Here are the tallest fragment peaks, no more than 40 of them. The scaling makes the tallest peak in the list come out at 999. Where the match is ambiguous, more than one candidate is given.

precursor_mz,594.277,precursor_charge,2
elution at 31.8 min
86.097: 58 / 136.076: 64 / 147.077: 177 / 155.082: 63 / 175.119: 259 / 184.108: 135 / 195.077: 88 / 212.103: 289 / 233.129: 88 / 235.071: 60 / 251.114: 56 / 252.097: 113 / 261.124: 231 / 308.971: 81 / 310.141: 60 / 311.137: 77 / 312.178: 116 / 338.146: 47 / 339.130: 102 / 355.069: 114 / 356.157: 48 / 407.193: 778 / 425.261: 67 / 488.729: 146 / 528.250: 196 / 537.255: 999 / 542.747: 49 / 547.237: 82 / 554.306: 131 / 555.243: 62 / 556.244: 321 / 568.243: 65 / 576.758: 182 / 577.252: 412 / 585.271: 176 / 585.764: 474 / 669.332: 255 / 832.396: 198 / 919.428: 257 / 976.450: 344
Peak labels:
y1 +R: 175.119
y2 +H: 312.178
y3 +L: 425.261
y4 +E: 554.306
y5 +D: 669.332
y6 +Y: 832.396
y7 +S: 919.428
y8 +G: 976.450
y8^2+: 488.729
y9^2+ +P: 537.255
b2 +NP: 212.103
b4 +GS: 356.157
y9-H2O^2+: 528.250
b2-NH3: 195.077
b3-H2O: 251.114
b3-NH3: 252.097
b4-H2O: 338.146
b4-NH3: 339.130
a2: 184.108
precursor-H2O^2+: 585.271
precursor-NH3^2+: 585.764
internal PG: 155.082
imm(L/I): 86.097
imm(Y): 136.076
ID: NPGSYDELHR - very high
Modifications: none; Molecular formula: C50H74N16O18; Explained intensity: 62%; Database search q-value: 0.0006; Species: Pristionchus pacificus; Measured neutral mass: 1186.539 Da; Residues the ladder does not order: none

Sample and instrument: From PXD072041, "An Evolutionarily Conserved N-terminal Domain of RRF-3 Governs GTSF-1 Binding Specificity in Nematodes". The study covers Caenorhabditis briggsae and Pristionchus pacificus. The sample: material: whole animals (gravid adults); genotype: wild type; treatment: IgG control (rabbit IgG); time: adult; extract: immunoprecipitation. The peptides come from proteins digested with trypsin. Mass spectrometer: Q Exactive Plus. Fragmentation method: HCD.